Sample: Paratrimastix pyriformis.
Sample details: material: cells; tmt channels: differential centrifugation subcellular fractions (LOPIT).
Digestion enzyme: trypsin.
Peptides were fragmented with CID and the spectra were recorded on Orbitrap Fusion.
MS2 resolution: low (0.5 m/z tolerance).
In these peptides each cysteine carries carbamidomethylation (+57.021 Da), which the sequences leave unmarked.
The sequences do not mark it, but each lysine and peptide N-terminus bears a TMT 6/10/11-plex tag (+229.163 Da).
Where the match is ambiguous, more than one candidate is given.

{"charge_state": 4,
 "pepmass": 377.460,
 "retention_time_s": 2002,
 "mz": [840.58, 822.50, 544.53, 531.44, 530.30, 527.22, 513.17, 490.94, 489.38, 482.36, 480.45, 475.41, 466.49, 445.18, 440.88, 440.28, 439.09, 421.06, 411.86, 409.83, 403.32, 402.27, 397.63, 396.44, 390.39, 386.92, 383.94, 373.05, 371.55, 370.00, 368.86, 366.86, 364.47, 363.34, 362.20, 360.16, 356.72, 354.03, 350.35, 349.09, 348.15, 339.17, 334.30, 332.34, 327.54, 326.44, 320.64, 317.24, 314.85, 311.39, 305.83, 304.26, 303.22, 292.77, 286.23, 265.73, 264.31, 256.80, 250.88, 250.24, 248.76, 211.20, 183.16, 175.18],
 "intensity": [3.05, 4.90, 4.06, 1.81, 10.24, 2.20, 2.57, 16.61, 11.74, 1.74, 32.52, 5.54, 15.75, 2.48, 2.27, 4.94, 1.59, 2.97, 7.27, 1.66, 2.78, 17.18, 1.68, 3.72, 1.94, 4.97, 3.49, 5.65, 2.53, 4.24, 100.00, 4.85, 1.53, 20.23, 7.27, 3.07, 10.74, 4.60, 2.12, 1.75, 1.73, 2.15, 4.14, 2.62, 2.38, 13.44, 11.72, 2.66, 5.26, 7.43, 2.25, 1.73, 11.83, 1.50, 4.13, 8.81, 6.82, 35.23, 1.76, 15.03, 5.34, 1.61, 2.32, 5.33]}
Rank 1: CHTLVHQVQR (0.99)
Explained intensity: 28%; Backbone bonds with an ion: 8 of 9; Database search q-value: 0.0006; Protein: S-adenosyl-L-methionine-dependent methyltransferases superfamily protein (PAPYR_4433, A0ABQ8UN05); Residues: 229-238; Measured neutral mass: 1505.811 Da
Fragment ions: 175.18 = y1; 303.22 = y2; 402.27 = y3; 530.30 = y4; 265.73 = y4²⁺; 334.30 = y5²⁺; 383.94 = y6²⁺; 440.28 = y7²⁺; 490.94 = y8²⁺; 527.22 = b2; 840.58 = b5; 489.38 = b6²⁺; 286.23 = y2-NH3; 480.45 = b6-H2O²⁺; 403.32 = y3 13C; 531.44 = y4 13C